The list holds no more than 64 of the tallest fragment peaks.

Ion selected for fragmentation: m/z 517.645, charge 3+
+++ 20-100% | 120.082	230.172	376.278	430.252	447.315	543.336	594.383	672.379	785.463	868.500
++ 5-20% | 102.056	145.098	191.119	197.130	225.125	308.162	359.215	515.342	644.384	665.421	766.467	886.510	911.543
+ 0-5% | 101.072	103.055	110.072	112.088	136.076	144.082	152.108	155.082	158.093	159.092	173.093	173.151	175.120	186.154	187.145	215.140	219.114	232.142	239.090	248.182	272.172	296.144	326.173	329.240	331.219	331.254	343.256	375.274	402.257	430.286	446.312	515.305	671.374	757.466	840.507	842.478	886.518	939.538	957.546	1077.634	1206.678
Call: [TMT6plex]-EAIELTAFAK[TMT6plex] (confidence 0.99)
Molecular formula: C66[13C]8H121N13[15N]2O20; Explained intensity: 88%; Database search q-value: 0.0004; Source protein: 4-hydroxy-tetrahydrodipicolinate synthase (dapA, Q0KCC6); Position in protein: 86-95; Organism: Cupriavidus necator; Stretches of unproven order: none
Annotated peaks: {"672.379": "b4", "447.315": "y2", "120.082": "imm(F)", "376.278": "y1", "594.383": "y3", "543.336": "b3", "868.500": "b6-H2O", "430.252": "b2", "230.172": "intact tag", "785.463": "b5", "665.421": "y4", "197.130": "internal LT-H2O", "102.056": "imm(E)", "191.119": "internal AF-CO", "359.215": "b1", "515.342": "a3", "644.384": "a4", "886.510": "b6", "766.467": "y5", "145.098": "internal TA-CO", "219.114": "internal AF", "173.093": "internal TA", "402.257": "a2", "939.538": "b7-H2O", "957.546": "b7", "757.466": "a5", "215.140": "internal LT", "331.219": "a1", "187.145": "internal LT-CO", "155.082": "internal TA-H2O", "430.286": "y2-NH3"}

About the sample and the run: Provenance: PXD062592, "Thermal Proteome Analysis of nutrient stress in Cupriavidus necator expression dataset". The sample was obtained from Cupriavidus necator H16. Recorded for this sample: strain: H16; material: cells. Enzyme: trypsin. Acquired on Q Exactive. Fragment m/z values are singly charged equivalents where a charge could be assigned, and as recorded otherwise.